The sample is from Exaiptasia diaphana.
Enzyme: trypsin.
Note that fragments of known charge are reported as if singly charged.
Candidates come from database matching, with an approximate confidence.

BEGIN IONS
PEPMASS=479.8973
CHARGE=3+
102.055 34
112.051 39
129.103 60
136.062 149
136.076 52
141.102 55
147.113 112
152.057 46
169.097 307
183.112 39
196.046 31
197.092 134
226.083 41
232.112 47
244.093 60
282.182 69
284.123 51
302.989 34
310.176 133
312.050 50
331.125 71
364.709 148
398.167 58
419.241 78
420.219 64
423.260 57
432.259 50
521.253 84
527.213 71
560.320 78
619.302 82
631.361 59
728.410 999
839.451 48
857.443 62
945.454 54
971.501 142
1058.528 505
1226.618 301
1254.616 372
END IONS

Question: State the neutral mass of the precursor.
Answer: Computed: 1436.670 Da. Method: (m/z − 1.00728) × 3.

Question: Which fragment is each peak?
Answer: 147.113 [y1 +K], 310.176 [y2 +Y], 423.260 [y3 +L], 560.320 [y4 +H], 631.361 [y5 +A], 728.410 [y6 +P], 364.709 [y6++], 971.501 [y8 +NE], 1058.528 [y9 +S], 129.103 [y1-H2O], 521.253 [y9-NH3++], 1226.618 [y11-H3PO4], 183.112 [b2-H3PO4], 282.182 [b3-H3PO4], 141.102 [internal PA-CO], 169.097 [internal PA], 226.083 [internal NE-H2O], 244.093 [internal NE], 331.125 [internal SNE], 419.241 [internal PAHL], 102.055 [imm. E], 136.076 [imm. Y]

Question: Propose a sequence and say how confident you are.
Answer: IS[Phospho]VSNEPAHLYK
Chance of being right: 99%

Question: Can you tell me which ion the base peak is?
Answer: That's y6 at m/z 728.410, in other words the last 6 residues (PAHLYK), charge 1+.